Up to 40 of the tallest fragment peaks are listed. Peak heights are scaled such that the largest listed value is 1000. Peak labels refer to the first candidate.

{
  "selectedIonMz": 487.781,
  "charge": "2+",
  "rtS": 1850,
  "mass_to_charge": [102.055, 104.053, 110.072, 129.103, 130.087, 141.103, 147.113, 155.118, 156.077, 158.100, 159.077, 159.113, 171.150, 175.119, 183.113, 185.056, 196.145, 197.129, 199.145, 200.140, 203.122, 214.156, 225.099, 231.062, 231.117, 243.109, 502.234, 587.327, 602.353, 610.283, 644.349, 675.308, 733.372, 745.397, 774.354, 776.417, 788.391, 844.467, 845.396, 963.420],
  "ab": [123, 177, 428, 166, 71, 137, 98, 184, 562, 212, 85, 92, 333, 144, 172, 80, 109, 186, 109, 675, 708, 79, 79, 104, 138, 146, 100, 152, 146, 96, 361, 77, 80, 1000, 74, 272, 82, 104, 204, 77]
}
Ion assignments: {"y1-18": 129.10, "y1-17": 130.09, "y1": 147.11, "a2": 171.15, "b2": 199.15, "y6": 602.35, "y8": 776.42}
Match: VVSSPLSTGK (confidence 0.60)
Neutral mass: 973.547 Da

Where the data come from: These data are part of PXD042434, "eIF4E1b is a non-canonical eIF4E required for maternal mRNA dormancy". The biological source of the sample is Danio rerio. Proteolysis: trypsin. Dissociation method: HCD.